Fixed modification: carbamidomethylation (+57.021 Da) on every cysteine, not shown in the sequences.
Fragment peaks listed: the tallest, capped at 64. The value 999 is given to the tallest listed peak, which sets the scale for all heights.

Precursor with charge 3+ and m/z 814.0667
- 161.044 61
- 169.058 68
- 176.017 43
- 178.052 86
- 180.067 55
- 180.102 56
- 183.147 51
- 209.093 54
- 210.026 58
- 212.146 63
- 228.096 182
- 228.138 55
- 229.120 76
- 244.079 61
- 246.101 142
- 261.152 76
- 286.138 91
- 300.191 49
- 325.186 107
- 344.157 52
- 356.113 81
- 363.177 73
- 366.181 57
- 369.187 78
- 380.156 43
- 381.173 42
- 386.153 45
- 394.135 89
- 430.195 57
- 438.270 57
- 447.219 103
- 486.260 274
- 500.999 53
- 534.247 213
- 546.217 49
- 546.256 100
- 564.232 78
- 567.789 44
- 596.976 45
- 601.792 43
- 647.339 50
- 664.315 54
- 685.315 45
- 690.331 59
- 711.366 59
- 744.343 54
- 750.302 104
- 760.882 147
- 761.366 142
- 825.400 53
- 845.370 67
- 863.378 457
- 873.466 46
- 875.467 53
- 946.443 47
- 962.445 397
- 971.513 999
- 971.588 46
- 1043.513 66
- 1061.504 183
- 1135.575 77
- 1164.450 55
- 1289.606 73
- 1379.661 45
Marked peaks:
261.152 → y2
447.219 → y4
534.247 → y5
647.339 → y6
761.366 → y7
971.513 → y9
486.260 → y9^2
567.789 → y10^2
1379.661 → y13
690.331 → y13^2
286.138 → b3
546.256 → b5
863.378 → b8
962.445 → b9
1061.504 → b10
430.195 → y4-NH3
744.343 → y7-NH3
845.370 → b8-H2O
1043.513 → b10-H2O
300.191 → internal VVT
325.186 → internal PIN
438.270 → internal PINL
Candidate peptides:
  IGDIM(+15.99)TTDVVTGSYPINLSDANK - almost certain, 99%
Modified residues: oxidation on M5; Elemental formula: C104H170N26O39S; Calculated mass: 2439.1839 Da; Precursor error: -2.3 ppm; Share of listed intensity explained: 57%; Bond coverage: 12 of 22; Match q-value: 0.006; Protein match: Inosine-5'-monophosphate dehydrogenase (PF3D7_0920800, Q8I2U5); Residues: 160-182; Taxon: Plasmodium falciparum; Stretches of unproven order: I1-D3, I4-M5, T6-D8, T11-S13, P15-I16, D20-A21, N22-K23

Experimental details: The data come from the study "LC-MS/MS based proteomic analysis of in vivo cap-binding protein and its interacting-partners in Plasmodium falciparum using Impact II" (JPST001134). The origin of the sample is Plasmodium falciparum 3D7. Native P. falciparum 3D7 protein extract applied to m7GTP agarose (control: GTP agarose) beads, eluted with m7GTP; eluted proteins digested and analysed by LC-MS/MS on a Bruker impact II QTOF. Recorded for this sample: strain: 3D7. enzyme=trypsin. The mass spectrometer used for acquisition was impact II.